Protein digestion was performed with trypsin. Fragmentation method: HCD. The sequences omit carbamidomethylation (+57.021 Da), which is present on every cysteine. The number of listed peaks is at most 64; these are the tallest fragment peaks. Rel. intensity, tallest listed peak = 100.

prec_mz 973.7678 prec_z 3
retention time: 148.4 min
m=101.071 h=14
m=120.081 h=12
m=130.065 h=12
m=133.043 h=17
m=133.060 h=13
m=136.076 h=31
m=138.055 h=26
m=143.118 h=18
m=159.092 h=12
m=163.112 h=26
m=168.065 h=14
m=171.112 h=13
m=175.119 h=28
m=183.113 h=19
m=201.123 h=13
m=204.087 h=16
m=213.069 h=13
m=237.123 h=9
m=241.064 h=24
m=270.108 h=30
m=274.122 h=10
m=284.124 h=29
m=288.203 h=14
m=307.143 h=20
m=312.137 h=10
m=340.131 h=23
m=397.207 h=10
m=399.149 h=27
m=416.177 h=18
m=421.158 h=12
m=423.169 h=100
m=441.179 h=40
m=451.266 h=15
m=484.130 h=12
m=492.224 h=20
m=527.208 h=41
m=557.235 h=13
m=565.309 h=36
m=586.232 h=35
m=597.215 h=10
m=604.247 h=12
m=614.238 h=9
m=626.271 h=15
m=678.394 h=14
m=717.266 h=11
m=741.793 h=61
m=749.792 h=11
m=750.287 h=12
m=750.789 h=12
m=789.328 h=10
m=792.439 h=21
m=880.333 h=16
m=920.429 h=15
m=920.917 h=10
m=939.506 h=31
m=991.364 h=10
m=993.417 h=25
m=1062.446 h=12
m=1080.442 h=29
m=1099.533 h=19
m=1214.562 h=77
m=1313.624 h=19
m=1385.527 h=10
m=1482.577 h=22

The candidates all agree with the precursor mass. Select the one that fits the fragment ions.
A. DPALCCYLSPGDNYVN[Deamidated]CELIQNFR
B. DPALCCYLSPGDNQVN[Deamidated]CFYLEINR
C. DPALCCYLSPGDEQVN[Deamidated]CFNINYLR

Which one? C, DPALCCYLSPGDEQVN[Deamidated]CFNINYLR.

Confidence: 99%
Assignments: immonium Q (101.071); immonium F (120.081); immonium C(cam) (133.043); immonium Y (136.076); y1 (175.119); int(PGD) (270.108); b3 (284.124); y2 (288.203); b4 (397.207); int(PGDE) (399.149); y3 (451.266); int(CCY) (484.130); int(PGDEQ) (527.208); b5 (557.235); y4 (565.309); int(LCCY) (597.215); y5 (678.394); b6 (717.266); y6 (792.439); b7 (880.333); y7 (939.506); b8 (993.417); b9-H2O (1062.446); b9 (1080.442); y8 (1099.533); y9 (1214.562); y10 (1313.624)